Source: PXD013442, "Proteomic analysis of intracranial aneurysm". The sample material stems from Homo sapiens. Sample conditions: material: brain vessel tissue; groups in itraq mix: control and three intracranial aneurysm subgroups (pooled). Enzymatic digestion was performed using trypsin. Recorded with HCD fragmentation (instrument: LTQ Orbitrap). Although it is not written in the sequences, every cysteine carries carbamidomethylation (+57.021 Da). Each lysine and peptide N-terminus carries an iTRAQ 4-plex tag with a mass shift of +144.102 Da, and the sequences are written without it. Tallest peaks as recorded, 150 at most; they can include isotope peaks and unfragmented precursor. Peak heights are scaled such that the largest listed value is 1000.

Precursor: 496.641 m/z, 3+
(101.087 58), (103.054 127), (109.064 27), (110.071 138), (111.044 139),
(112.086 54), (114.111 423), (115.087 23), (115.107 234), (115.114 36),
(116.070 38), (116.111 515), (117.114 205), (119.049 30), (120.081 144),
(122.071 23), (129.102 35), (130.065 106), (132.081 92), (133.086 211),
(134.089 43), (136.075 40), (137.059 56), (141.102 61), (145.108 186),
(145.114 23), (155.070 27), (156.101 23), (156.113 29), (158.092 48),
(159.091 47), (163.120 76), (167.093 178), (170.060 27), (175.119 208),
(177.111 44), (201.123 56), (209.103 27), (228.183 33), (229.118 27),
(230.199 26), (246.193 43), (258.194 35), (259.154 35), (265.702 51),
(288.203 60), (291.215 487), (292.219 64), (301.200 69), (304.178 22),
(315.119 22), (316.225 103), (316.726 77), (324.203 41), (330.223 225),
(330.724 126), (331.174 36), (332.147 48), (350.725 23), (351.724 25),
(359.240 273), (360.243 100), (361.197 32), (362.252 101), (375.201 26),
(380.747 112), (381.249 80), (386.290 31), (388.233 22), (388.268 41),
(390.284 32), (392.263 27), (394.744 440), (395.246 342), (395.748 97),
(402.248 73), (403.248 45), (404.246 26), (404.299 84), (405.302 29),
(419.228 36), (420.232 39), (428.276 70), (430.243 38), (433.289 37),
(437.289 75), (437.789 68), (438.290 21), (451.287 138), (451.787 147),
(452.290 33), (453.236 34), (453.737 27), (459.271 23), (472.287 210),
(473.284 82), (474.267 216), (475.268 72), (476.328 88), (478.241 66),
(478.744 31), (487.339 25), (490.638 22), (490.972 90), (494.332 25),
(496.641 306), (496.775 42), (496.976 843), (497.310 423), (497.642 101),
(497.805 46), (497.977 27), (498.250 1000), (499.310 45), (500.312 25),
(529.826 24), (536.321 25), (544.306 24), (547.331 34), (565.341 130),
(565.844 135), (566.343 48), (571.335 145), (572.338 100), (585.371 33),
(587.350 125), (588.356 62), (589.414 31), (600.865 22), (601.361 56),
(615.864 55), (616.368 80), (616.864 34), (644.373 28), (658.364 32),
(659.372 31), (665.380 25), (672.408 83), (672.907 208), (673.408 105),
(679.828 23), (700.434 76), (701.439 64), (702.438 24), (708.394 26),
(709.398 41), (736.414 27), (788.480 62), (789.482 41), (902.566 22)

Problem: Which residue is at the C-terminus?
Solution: Arginine, R.

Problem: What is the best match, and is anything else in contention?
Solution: LKEELIDAIR
Certainty: 0.99

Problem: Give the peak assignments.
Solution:
116.11,reporter ion
394.74,b4(2+)
114.11,reporter ion
395.25,b4(2+) isotope
496.64,prec(3+)
359.24,y3
115.11,reporter ion
330.22,b3(2+)
474.27,y4
175.12,y1
117.11,reporter ion
145.11,whole tag
451.79,b5(2+) isotope
451.29,b5(2+)
565.84,b7(2+) isotope
565.34,b7(2+)
330.72,b3(2+) isotope
587.35,y5
360.24,y3 isotope
395.75,b4(2+) 2nd isotope
490.97,prec-NH3(3+)
616.37,y9(2+) isotope
700.43,y6
475.27,y4 isotope
701.44,y6 isotope
588.36,y5 isotope
788.48,b4
288.20,y2
615.86,y9(2+)
112.09,Imm-R-NH3
265.70,b2(2+)
158.09,y1-NH3
566.34,b7(2+) 2nd isotope
499.31,b6-NH3(2+)
789.48,b4 isotope
115.11,reporter ion
258.19,b1
616.86,y9(2+) 2nd isotope
452.29,b5(2+) 2nd isotope
644.37,internal-KEEL
230.20,a1
702.44,y6 2nd isotope
350.73,y6(2+)
600.87,b8(2+)
490.64,prec-H2O(3+)